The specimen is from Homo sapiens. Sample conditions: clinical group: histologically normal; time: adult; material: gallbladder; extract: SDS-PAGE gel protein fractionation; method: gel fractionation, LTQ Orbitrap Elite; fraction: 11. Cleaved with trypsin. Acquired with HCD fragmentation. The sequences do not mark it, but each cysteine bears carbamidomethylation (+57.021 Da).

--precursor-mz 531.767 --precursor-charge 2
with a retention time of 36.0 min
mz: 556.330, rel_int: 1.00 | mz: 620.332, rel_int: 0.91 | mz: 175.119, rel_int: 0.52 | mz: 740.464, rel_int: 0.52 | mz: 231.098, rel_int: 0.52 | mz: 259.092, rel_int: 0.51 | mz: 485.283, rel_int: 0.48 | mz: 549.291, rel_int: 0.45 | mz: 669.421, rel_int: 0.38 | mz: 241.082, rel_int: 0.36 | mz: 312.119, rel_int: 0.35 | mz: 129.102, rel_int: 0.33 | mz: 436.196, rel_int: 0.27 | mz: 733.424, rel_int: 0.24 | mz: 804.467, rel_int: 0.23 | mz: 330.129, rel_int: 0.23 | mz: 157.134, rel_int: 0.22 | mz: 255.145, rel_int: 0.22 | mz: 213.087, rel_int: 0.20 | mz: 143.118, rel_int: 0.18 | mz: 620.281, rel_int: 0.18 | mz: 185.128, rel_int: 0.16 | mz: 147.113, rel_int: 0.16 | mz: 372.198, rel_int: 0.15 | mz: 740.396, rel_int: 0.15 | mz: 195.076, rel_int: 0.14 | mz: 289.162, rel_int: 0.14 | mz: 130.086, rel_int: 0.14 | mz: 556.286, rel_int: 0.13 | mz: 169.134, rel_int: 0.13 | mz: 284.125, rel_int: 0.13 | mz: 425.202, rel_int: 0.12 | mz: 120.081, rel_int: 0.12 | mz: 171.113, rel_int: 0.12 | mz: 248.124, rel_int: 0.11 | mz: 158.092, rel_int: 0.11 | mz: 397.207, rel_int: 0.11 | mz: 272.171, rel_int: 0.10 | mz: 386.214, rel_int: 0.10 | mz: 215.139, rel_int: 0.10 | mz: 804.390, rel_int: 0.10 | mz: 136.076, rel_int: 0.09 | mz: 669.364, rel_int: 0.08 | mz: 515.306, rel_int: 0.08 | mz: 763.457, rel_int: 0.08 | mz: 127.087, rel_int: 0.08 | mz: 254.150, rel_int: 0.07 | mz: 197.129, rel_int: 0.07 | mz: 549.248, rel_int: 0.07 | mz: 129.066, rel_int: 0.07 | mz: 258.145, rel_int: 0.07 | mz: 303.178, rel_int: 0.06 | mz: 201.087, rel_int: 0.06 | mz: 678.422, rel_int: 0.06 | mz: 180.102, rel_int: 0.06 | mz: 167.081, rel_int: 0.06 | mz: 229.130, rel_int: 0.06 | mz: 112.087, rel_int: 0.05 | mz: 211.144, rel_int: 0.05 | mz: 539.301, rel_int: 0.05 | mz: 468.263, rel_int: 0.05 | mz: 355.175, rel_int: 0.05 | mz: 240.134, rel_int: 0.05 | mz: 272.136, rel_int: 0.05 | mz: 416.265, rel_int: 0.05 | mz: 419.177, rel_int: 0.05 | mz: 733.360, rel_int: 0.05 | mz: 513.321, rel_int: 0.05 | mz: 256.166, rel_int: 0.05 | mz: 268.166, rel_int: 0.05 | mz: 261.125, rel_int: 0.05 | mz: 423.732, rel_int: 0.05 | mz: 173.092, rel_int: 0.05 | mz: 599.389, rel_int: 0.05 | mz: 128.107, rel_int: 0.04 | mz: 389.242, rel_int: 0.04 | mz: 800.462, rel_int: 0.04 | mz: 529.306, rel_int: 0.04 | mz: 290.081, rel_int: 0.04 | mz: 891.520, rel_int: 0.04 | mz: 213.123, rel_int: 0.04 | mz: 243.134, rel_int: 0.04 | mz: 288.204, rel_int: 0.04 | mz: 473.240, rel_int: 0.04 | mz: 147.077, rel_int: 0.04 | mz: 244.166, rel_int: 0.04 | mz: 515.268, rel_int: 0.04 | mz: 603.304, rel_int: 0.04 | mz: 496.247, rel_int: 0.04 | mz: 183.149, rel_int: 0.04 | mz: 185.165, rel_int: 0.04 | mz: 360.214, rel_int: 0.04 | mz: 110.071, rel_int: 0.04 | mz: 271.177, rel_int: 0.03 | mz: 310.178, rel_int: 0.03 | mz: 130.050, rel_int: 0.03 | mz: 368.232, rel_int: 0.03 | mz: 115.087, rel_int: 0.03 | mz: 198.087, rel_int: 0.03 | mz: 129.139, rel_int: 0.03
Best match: EEALALM[Oxidation]NR - high
Modifications: oxidation on M7
Matched intensity: 28%
Bonds covered: 5 of 8
Source protein: Pantetheinase (VNN1, O95497)
Neutral mass: 1061.519 Da
Residues the ladder does not order: L4-L6
Interpreted peaks:
112.087 → imm(R-NH3)
158.092 → y(1)-NH3
175.119 → y(1)
231.098 → a(2)
241.082 → b(2)-H2O
256.166 → internal-ALA
259.092 → b(2)
272.136 → y(2)-NH3
289.162 → y(2)
312.119 → b(3)-H2O
330.129 → b(3)
372.198 → y(3)-CH4SO
425.202 → b(4)-H2O
436.196 → y(3)
485.283 → y(4)-CH4SO